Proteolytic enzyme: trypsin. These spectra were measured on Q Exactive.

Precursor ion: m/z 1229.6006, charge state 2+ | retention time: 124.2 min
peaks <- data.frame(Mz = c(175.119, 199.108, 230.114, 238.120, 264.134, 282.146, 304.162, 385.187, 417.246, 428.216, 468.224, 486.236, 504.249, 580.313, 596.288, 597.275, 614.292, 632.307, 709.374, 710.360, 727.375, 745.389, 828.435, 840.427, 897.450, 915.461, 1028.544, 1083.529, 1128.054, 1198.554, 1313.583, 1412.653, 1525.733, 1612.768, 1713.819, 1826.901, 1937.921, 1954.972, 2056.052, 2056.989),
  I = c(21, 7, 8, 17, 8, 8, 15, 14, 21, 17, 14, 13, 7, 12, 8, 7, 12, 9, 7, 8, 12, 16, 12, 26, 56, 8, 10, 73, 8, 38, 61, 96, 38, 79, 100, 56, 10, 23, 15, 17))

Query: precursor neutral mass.
2457.187 Da = 2 × (m/z − 1.00728).

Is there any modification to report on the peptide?
No modification to report.

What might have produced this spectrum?
- FGPTTQLTSIVDDWGPYYIER (0.99)

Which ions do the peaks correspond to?
175.119 is y_1, 199.108 is internal PT, 230.114 is internal TQ, 304.162 is y_2, 385.187 is b_4-18, 417.246 is y_3, 428.216 is internal PTTQ, 486.236 is b_5-18, 504.249 is b_5, 580.313 is y_4, 614.292 is b_6-18, 632.307 is b_6, 727.375 is b_7-18, 745.389 is b_7, 828.435 is b_8-18, 840.427 is y_6, 897.450 is y_7, 915.461 is b_9-18, 1028.544 is b_10-18, 1083.529 is y_8, 1198.554 is y_9, 1313.583 is y_10, 1412.653 is y_11, 1525.733 is y_12, 1612.768 is y_13, 1713.819 is y_14, 1826.901 is y_15, 1937.921 is y_16-17, 1954.972 is y_16

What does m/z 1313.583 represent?
The peak at m/z 1313.583 comes from y_10, that is, the last 10 residues (DDWGPYYIER), charge 1+.

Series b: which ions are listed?
b5, b6 and b7.